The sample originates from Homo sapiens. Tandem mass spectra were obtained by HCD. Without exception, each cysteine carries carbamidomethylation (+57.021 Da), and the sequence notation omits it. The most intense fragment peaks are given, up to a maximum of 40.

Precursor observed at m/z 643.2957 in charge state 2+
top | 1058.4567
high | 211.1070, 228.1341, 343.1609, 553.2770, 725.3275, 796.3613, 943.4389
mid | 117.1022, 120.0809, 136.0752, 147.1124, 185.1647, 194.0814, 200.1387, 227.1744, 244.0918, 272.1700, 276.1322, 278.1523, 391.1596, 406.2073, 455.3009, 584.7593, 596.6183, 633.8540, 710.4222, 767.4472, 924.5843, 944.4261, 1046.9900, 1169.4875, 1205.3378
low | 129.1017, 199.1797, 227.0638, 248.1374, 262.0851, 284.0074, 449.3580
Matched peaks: 120.0809 (imm. F), 129.1017 (y(1)-H2O), 147.1124 (y(1)), 200.1387 (a(2)), 211.1070 (b(2)-NH3), 228.1341 (b(2)), 244.0918 (int. QD), 248.1374 (int. FQ-CO), 276.1322 (int. FQ), 278.1523 (y(2)), 343.1609 (b(3)), 391.1596 (int. QDF), 406.2073 (y(3)), 553.2770 (y(4)), 584.7593 (y(10)-H2O²⁺), 725.3275 (y(6)), 796.3613 (y(7)), 943.4389 (y(8)), 1058.4567 (y(9)), 1169.4875 (y(10)-NH3)
Proposed sequence: VQDFAGDFQMK [0.99]
Calculated monoisotopic mass: 1284.5809 Da
Mass error: -3.1 ppm
Share of listed intensity explained: 74%
Cleavages seen: 8 of 10
Neutral mass: 1284.577 Da
Residues whose order the peaks leave open: V1-Q2, G6-D7